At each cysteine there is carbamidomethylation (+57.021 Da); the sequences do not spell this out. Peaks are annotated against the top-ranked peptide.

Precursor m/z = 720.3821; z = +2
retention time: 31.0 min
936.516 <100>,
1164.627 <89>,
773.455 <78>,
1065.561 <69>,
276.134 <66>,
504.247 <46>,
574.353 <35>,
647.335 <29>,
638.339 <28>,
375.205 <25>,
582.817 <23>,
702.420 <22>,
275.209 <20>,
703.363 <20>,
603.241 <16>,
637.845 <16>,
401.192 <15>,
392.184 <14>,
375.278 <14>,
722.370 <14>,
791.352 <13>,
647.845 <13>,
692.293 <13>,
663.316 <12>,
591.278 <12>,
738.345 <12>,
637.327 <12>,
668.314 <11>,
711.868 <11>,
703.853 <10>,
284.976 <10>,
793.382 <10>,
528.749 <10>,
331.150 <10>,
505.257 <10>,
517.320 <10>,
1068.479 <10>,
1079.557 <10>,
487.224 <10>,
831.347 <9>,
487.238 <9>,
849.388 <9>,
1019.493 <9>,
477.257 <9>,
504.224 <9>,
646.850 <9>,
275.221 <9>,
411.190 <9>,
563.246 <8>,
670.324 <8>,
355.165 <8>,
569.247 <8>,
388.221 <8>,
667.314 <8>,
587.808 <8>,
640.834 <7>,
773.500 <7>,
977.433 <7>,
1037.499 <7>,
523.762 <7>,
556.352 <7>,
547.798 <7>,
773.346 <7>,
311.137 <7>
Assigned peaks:
m/z 275.209: y2
m/z 574.353: y5
m/z 702.420: y6
m/z 773.455: y7
m/z 936.516: y8
m/z 1065.561: y9
m/z 1164.627: y10
m/z 582.817: y10++
m/z 646.850: y11++
m/z 276.134: b2
m/z 375.205: b3
m/z 504.247: b4
m/z 667.314: b5
m/z 738.345: b6
m/z 647.335: b11++
m/z 556.352: y5-H2O
m/z 637.845: y11-H2O++
m/z 638.339: y11-NH3++
m/z 487.224: b4-NH3
m/z 849.388: b7-NH3
m/z 977.433: b8-H2O
m/z 711.868: prec-NH3++
m/z 392.184: int(VEY)
Candidates:
#1 FQVEYAQEAVKK 99%
Modifications: none; Calculated monoisotopic mass: 1438.7456 Da; Matched intensity: 64%; Backbone bonds with an ion: 9 of 11; Residues whose order the peaks leave open: E8-V10

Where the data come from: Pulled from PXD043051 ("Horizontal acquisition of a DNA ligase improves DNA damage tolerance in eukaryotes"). Species sampled: Adineta vaga. Recorded for this sample: material: whole animal soluble protein extract. Digestion of the proteins employed trypsin. These spectra were measured on timsTOF Pro.